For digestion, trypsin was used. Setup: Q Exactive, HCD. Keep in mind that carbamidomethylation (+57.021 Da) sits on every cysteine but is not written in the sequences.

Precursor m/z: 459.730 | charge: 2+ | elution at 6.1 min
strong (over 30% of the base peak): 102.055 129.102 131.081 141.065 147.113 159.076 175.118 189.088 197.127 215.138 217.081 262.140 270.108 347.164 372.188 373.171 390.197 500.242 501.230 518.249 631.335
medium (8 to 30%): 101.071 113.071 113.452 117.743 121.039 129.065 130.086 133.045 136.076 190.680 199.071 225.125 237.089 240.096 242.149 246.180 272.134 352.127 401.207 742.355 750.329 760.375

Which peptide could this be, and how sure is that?
  ASEIQQDK [0.99]

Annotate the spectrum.
y1+ at 147.113, y2+ at 262.140, y3+ at 390.197, y4+ at 518.249, y5+ at 631.335, y6+ at 760.375, b2+ at 159.076, b4+ at 401.207, y1-H2O+ at 129.102, y1-NH3+ at 130.086, y3-H2O+ at 372.188, y3-NH3+ at 373.171, y4-H2O+ at 500.242, y4-NH3+ at 501.230, b2-H2O+ at 141.065, b3-H2O+ at 270.108, a2+ at 131.081, int SE-CO at 189.088, int SE-H2O at 199.071, int SE at 217.081, int IQ at 242.149, Imm-Q at 101.071, Imm-E at 102.055

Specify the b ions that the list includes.
b2 and b4.